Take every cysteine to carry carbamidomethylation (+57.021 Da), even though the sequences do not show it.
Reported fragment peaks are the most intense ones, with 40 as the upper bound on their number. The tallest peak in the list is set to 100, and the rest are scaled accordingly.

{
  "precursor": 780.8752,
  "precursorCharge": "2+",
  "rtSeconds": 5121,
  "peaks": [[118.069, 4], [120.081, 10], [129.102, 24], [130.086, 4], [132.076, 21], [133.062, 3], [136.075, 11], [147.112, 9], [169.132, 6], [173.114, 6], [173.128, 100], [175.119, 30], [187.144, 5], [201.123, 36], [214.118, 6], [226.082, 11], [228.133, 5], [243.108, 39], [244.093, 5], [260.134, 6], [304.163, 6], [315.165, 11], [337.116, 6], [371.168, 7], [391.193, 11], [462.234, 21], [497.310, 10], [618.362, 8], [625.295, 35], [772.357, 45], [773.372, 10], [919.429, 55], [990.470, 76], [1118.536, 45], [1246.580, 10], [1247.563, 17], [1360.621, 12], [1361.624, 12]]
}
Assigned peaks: F immonium 120.081, Y immonium 136.075, a2 173.128, y1 175.119, b2 201.123, int. VN 214.118, int. NQ 243.108, y2 304.163, b3 315.165, int. NQQ 371.168, y3 391.193, y4 462.234, y5 625.295, y6 772.357, y7 919.429, y8 990.470, y9 1118.536, y10 1246.580, y11 1360.621, y11 13C 1361.624
Peptide matches:
- TVNQQAFFYASER, very high, 99%
Chemical formula: C70H101N19O22
Error: -0.6 ppm
Backbone bonds with an ion: 11 of 12
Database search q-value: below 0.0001

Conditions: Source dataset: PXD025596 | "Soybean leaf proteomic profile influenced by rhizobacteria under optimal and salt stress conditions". Organism of origin: Glycine max. Conditions of this sample: material: leaf; setting: growth chamber, vermiculite; time: 28 days after planting. Proteins were cut into peptides with trypsin. Spectrometer: Q Exactive HF.